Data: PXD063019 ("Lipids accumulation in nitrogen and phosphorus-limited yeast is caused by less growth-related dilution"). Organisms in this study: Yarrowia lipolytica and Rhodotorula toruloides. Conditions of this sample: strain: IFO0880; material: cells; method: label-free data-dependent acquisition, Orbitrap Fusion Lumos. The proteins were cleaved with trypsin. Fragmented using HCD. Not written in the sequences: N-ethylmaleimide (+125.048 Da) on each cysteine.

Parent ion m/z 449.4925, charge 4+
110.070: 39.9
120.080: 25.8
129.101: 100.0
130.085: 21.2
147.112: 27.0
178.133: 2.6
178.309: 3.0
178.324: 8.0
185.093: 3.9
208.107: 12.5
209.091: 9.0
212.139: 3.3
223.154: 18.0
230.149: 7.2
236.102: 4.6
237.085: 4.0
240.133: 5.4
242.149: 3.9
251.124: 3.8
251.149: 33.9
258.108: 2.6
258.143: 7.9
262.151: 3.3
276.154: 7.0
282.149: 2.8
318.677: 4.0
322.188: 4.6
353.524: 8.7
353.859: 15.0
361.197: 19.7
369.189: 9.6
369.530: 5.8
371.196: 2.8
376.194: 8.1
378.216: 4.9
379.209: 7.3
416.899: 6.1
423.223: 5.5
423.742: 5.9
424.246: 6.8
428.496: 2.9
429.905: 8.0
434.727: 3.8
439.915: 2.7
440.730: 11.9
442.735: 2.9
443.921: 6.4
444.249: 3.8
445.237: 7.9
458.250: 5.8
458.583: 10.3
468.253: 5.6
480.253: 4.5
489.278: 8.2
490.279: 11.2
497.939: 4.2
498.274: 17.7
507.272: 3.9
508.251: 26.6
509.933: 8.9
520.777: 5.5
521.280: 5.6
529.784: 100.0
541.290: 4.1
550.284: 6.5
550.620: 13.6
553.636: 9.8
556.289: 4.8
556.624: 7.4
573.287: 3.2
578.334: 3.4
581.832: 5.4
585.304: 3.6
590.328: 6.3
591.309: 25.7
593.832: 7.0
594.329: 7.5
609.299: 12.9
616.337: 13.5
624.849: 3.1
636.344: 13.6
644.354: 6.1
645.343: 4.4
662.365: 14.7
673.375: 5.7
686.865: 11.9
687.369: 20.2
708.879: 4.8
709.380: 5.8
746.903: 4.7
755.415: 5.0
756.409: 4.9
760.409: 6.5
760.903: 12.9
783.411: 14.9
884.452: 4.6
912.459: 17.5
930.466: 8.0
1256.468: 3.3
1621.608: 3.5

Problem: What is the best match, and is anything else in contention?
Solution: HLQETKPDRVPAFEK
Confidence in the match: 99%

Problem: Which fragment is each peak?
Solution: Imm-H 110.070 | Imm-F 120.080 | y_1-H2O 129.101 | y_1-NH3 130.085 | y_1 147.112 | int. TK-H2O 212.139 | a_2 223.154 | int. TK 230.149 | int. LQ 242.149 | b_2 251.149 | int. QE 258.108 | y_2-H2O 258.143 | y_2 276.154 | y_9^3+ 353.524 | b_3-H2O 361.197 | b_9^3+ 369.189 | b_3 379.209 | y_3 423.223 | y_7^2+ 423.742 | y_11^3+ 429.905 | parent-NH3^4+ 445.237 | b_12^3+ 458.250 | int. PDRV 468.253 | a_4 480.253 | b_13^3+ 507.272 | b_4 508.251 | y_9-H2O^2+ 520.777 | y_9-NH3^2+ 521.280 | y_9^2+ 529.784 | b_14^3+ 550.284 | y_5 591.309 | y_10^2+ 593.832 | y_10^2+ isotope 594.329 | b_5 609.299 | int. PDRVPA 636.344 | y_11^2+ 644.354 | b_12^2+ 686.865 | y_12^2+ 708.879 | y_12^2+ isotope 709.380 | b_13^2+ 760.409

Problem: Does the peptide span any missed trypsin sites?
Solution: Yes: after R9 (1 in all).

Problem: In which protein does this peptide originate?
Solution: Translationally-controlled tumor protein homolog (Rt10032_c07g3340, A0A511KG29, Rhodotorula toruloides), residues 97 to 111 (not unique: other genes encoding it, 1).

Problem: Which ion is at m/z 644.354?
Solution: Peak at m/z 644.354, assigned y_11^2+: the last 11 residues (TKPDRVPAFEK), charge 2+.